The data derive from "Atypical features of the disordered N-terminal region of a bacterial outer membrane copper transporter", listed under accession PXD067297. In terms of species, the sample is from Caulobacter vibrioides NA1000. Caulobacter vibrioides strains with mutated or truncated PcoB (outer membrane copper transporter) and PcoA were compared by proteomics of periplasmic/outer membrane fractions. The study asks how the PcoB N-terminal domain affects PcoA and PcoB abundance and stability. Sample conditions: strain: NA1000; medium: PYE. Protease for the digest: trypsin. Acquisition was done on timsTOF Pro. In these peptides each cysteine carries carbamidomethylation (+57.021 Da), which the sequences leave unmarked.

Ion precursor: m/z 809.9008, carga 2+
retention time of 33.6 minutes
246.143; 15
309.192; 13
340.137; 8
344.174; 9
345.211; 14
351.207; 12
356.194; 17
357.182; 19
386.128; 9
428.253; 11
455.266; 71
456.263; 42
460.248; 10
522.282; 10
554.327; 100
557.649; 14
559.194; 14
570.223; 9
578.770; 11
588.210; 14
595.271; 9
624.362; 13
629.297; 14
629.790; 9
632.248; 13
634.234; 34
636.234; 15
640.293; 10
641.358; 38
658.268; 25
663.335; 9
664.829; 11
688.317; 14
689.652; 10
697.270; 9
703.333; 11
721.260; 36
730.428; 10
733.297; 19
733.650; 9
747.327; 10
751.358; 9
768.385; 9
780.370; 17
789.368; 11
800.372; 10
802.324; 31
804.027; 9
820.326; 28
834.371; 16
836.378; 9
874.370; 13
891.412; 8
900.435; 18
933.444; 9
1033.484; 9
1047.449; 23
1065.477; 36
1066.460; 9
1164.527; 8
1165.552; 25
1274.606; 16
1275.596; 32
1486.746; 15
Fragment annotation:
ion	m/z
y2 +LN	246.14
y3 +V	345.21
y4 +D	460.25
y8	834.37
y11 +SGS	1065.48
y12 +V	1164.53
b3 +NIQ	356.19
b4 +V	455.27
b5 +V	554.33
b6 +S	641.36
b9 +GSD	900.44
b13	1274.61
b15 +VL	1486.75
y11-H2O	1047.45
b8-NH3	768.39
Rank 1: NIQVVSGSDGTTDVLN
Reliability: 99%
Alternative assignments: none found
Chemical formula: C66H111N19O28
Calculated monoisotopic mass: 1617.7846 Da
Share of listed intensity explained: 36%
Backbone bonds with an ion: 10 of 15
From protein: TonB-dependent receptor (CCNA_03248, A0A0H3CB68)
Neutral mass: 1617.787 Da
Termini: one end was not made by the enzyme
Order taken from the database: N1-Q3, G7-S8, G10-T12